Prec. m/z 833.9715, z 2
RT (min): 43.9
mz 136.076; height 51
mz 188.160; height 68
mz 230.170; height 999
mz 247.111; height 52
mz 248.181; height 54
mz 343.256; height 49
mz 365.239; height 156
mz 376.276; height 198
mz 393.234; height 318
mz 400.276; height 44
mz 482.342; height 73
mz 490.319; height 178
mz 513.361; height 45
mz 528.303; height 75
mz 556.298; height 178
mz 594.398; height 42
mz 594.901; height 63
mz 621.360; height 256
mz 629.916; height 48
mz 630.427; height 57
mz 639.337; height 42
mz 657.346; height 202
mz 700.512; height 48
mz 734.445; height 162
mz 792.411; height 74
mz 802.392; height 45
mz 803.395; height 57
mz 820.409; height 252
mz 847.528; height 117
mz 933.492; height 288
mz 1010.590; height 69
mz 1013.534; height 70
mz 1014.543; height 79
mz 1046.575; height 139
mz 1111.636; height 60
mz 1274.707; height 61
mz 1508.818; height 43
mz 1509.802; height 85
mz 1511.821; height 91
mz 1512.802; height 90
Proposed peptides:
  (+229.16)-YYTYLIMNK(+229.16) | 0.99
Mods: a TMT 6/10/11-plex tag on the N-terminus and a TMT 6/10/11-plex tag on K9; Elemental formula: C74[13C]8H125N13[15N]2O19S; Calculated mass: 1665.9206 Da; Mass error: +4.7 ppm; Share of listed intensity explained: 77%; Bond coverage: 8 of 8; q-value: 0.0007; Precursor neutral mass: 1665.928 Da; Order not shown by the fragments: none
Ion assignments: 376.276 (y1); 490.319 (y2); 621.360 (y3); 734.445 (y4); 847.528 (y5); 1010.590 (y6); 1111.636 (y7); 1274.707 (y8); 393.234 (b1); 556.298 (b2); 657.346 (b3); 820.409 (b4); 933.492 (b5); 1046.575 (b6); 639.337 (b3-H2O); 802.392 (b4-H2O); 365.239 (a1); 528.303 (a2); 792.411 (a4); 136.076 (imm(Y)); 230.170 (whole tag)

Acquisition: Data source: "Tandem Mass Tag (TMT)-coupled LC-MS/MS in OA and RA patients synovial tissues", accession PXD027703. The sample was prepared from Homo sapiens. Experimental condition: run type: fraction series; material: synovial tissue; mixed groups: rheumatoid arthritis pools and osteoarthritis pools; extract: high pH reversed-phase peptide fraction. Protein digestion was performed with trypsin. Run on Q Exactive, fragmented with HCD.